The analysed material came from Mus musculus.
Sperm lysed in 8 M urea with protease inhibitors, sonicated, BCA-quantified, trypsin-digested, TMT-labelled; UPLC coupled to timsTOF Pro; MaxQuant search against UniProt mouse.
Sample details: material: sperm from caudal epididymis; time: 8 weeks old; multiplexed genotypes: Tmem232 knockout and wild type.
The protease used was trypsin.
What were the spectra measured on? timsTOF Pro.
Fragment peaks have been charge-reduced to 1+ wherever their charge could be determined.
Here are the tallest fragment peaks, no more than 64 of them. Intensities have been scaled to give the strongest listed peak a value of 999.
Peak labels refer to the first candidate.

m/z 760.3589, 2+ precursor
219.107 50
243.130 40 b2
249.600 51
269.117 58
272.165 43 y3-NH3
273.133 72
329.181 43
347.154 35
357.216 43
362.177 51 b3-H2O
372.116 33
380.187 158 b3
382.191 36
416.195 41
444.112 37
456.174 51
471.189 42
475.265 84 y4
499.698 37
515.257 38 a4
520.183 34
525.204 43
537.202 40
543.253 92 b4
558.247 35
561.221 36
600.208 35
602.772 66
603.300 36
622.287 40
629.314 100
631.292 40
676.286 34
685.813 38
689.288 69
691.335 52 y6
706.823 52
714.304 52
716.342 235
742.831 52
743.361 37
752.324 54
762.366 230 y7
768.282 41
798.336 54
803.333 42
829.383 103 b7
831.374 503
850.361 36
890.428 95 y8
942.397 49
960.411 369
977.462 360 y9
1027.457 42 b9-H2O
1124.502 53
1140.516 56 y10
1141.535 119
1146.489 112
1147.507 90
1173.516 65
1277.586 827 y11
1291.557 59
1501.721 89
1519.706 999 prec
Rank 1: LEHYSQASEWAAK (prob. 99%)
Mods: none
Intensity explained: 49%
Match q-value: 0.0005
Source protein: Glucosamine-6-phosphate deaminase 1 (Gnpda1, O88958)
Species: Mus musculus
Peptide ends: one end was not made by the enzyme
Stretches of unproven order: L1-E2, S8-E9, W10-K13